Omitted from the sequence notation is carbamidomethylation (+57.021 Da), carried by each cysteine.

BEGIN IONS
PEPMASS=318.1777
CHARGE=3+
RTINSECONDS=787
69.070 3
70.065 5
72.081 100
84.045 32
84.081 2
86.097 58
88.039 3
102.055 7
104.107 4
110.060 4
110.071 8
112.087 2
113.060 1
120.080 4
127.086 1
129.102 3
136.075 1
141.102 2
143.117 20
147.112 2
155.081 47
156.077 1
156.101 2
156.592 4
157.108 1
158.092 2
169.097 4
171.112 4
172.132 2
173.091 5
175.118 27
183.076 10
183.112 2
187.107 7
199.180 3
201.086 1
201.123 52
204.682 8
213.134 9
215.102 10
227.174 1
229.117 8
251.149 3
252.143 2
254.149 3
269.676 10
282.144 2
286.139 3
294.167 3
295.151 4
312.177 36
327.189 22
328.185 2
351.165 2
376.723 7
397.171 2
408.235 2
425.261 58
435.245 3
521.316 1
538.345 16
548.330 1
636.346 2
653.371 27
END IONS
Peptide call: EAVDILHR
Certainty: confident
PTMs: none
Formula: C41H69N13O13
Theoretical neutral mass: 951.5138 Da
Matched intensity: 84%
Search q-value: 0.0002
From protein: Coiled-coil domain-containing protein 141 (Ccdc141, E9Q8Q6)
Location: 1046-1053
Measured neutral mass: 951.511 Da
Stretches of unproven order: E1-A2
Identified fragments:
175.118: y1
312.177: y2
156.592: y2++
425.261: y3
213.134: y3++
538.345: y4
269.676: y4++
653.371: y5
327.189: y5++
376.723: y6++
201.086: b2
157.108: y1-H2O
158.092: y1-NH3
294.167: y2-H2O
295.151: y2-NH3
408.235: y3-NH3
521.316: y4-NH3
636.346: y5-NH3
183.076: b2-H2O
282.144: b3-H2O
397.171: b4-H2O
102.055: a1
173.091: a2
143.117: int(AV-CO)
171.112: int(AV)
187.107: int(VD-CO)
199.180: int(IL-CO)
201.123: int(DI-CO)
215.102: int(VD)
227.174: int(IL)
229.117: int(DI)
251.149: int(LH)
286.139: int(AVD)
328.185: int(VDI)
72.081: imm. V
84.045: imm. E-H2O
86.097: imm. L/I
88.039: imm. D
110.071: imm. H
112.087: imm. R-NH3

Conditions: The analysed material came from Mus musculus. Peptides were generated by digestion with trypsin. Instrument = Q Exactive; fragmentation = HCD.